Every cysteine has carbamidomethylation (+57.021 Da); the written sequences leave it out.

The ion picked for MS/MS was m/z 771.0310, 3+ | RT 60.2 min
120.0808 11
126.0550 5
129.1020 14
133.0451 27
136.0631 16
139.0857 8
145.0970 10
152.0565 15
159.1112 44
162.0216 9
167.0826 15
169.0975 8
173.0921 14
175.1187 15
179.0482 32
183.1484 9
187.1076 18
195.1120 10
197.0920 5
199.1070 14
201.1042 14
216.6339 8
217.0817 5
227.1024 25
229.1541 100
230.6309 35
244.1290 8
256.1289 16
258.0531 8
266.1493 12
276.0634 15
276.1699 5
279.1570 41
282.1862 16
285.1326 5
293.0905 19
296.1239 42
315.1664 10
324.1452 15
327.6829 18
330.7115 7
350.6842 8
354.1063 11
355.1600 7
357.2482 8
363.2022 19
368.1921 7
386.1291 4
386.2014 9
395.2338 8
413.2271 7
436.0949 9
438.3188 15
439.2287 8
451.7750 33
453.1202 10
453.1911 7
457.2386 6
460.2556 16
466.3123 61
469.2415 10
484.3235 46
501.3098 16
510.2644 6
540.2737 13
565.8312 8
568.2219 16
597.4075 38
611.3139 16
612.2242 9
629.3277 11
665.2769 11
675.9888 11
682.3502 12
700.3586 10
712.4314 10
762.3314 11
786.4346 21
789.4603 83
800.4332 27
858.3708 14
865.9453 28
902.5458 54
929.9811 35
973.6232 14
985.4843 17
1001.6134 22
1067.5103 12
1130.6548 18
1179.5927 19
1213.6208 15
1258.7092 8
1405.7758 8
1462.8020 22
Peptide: RVPLPPELVEQFGHMQCNC
Estimated probability: 0.99
Also possible: none
Mass error: +0.2 ppm | Matched intensity: 33% | Source protein: Nuclear pore complex protein Nup155 (NUP155, O75694) | Location: 86-104 | Termini: one end was not made by the enzyme | Order not shown by the fragments: R1-L4, M15-Q16
Ions assigned: 120.0808 [b2-NH3²⁺] | 179.0482 [y1] | 276.0634 [y2-NH3] | 282.1862 [b5²⁺] | 293.0905 [y2] | 330.7115 [b6²⁺] | 395.2338 [b7²⁺] | 436.0949 [y3-NH3] | 438.3188 [a4] | 451.7750 [b8²⁺] | 453.1202 [y3] | 466.3123 [b4] | 501.3098 [b9²⁺] | 565.8312 [b10²⁺] | 789.4603 [b7] | 800.4332 [b14²⁺] | 902.5458 [b8] | 929.9811 [b16²⁺] | 973.6232 [a9] | 1001.6134 [b9] | 1130.6548 [b10] | 1258.7092 [b11] | 1405.7758 [b12] | 1462.8020 [b13]

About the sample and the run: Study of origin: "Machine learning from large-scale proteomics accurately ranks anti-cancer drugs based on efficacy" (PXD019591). Sample organism: Homo sapiens. Experimental condition: material: cancer cell line. Proteolytic enzyme: trypsin. Measured on Q Exactive Plus.